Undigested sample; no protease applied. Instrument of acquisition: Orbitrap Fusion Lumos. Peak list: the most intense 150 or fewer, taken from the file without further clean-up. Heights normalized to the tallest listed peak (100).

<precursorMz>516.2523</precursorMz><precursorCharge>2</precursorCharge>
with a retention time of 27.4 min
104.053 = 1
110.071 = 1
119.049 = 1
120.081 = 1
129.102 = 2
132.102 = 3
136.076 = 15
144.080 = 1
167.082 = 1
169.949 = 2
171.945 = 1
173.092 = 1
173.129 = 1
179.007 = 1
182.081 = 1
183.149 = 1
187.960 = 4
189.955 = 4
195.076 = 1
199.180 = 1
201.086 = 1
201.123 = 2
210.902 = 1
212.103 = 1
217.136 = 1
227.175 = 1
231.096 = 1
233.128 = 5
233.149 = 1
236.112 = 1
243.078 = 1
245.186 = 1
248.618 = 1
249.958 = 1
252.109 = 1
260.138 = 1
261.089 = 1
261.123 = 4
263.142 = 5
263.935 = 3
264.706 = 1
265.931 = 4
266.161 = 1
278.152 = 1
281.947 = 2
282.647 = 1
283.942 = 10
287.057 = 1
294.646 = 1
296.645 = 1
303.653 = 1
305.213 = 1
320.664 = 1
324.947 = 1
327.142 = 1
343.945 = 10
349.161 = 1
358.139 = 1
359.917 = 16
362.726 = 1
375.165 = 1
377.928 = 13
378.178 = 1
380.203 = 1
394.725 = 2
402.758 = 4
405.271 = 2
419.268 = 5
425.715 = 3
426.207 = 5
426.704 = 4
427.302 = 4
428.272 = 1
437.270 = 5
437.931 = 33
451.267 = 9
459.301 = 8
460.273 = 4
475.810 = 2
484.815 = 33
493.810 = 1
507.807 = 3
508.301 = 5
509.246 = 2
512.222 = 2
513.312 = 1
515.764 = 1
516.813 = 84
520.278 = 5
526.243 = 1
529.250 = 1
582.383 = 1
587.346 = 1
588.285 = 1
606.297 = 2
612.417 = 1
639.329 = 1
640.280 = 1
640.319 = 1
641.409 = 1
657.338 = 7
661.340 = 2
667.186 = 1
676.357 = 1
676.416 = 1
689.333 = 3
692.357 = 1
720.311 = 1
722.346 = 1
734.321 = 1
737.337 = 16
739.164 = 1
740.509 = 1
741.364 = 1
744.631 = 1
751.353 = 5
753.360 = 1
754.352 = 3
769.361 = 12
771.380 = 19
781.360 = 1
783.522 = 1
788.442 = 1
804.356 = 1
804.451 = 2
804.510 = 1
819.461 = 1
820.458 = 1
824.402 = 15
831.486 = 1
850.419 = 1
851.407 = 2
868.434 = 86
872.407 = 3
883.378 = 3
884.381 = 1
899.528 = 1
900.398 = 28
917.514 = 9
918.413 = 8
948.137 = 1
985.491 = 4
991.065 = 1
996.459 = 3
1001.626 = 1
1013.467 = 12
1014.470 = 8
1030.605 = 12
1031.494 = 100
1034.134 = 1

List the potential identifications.
YPNHKEML - confident, 99%

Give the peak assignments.
132.102 → y1 +L
263.142 → y2 +M
520.278 → y4 +KE
657.338 → y5 +H
771.380 → y6 +N
868.434 → y7 +P
261.123 → b2 +YP
375.165 → b3 +N
512.222 → b4 +H
640.319 → b5 +K
320.664 → b5^2+
769.361 → b6 +E
900.398 → b7 +M
639.329 → y5-H2O
754.352 → y6-NH3
850.419 → y7-H2O
851.407 → y7-NH3
425.715 → y7-H2O^2+
426.207 → y7-NH3^2+
358.139 → b3-NH3
751.353 → b6-H2O
883.378 → b7-NH3
233.128 → a2
741.364 → a6
872.407 → a7
1031.494 → prec
349.161 → int PNH
380.203 → int NHK
509.246 → int NHKE
526.243 → int HKEM
606.297 → int PNHKE
737.337 → int PNHKEM
104.053 → imm M
110.071 → imm H
136.076 → imm Y
884.381 → b7-NH3 isotope
Another precursor seems to contribute: DLKRKM(+15.99)IL, charge 2, m/z 516.82; its peaks: y2 245.186, b4 513.312, b5 641.409, y5 676.416, b6 788.442, y6 804.510